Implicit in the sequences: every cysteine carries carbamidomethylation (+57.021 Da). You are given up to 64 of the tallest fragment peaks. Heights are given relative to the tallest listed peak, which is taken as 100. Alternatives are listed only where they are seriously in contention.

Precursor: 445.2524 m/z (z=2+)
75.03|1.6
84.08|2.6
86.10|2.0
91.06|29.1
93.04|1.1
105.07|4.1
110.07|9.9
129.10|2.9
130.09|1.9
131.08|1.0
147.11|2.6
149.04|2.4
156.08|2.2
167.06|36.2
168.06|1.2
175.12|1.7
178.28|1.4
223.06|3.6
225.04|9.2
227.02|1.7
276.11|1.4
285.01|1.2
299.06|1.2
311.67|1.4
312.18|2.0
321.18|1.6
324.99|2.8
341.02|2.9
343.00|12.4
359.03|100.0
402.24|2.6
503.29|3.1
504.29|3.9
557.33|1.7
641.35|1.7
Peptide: TVVSVAKEG, 0.45
Assignments: Imm-K-NH3 84.08, y5 503.29, b6 557.33

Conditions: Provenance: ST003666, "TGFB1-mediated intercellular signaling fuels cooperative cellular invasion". The sample originates from Homo sapiens. The sample: material: conditioned medium; strain: leader subpopulation. The sample was digested using trypsin. MS2 spectra: HCD, acquired on Thermo Orbitrap Fusion Lumos Tribrid.